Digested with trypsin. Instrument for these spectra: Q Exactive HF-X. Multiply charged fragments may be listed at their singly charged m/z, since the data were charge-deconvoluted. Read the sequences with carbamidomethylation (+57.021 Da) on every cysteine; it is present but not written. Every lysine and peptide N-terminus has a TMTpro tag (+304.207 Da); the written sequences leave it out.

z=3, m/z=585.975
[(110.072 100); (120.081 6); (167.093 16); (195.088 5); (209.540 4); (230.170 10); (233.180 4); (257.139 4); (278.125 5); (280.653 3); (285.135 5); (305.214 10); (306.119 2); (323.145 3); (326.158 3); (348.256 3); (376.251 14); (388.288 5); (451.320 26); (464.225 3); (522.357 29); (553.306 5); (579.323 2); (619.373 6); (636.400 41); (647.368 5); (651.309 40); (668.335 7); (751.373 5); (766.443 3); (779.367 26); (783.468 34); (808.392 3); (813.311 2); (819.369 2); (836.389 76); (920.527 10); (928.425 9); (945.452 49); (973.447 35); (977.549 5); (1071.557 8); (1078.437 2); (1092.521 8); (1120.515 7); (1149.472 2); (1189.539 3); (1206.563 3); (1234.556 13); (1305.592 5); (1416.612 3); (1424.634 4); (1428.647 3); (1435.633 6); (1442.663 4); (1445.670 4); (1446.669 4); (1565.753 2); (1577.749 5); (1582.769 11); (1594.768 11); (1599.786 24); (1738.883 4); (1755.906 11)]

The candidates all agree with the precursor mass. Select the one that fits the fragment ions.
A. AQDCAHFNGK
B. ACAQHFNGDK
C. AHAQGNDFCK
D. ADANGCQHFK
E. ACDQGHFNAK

E, that is, ACDQGHFNAK.

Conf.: 99%
Annotation:
ion	m/z
y1	451.320
y2	522.357
y3	636.400
y4	783.468
y5	920.527
y6	977.549
y7++	553.306
b1	376.251
b3	651.309
b4	779.367
b5	836.389
b6	973.447
b7	1120.515
b8	1234.556
b9	1305.592
y3-NH3	619.373
y4-NH3	766.443
b5-NH3	819.369
a1	348.256
a4	751.373
a5	808.392
a6	945.452
a7	1092.521
a8	1206.563
precursor	1755.906
GH-CO internal	167.093
GH internal	195.088
HF-CO internal	257.139
HF internal	285.135
QGH internal	323.145
Imm-H	110.072
Imm-F	120.081
intact tag	305.214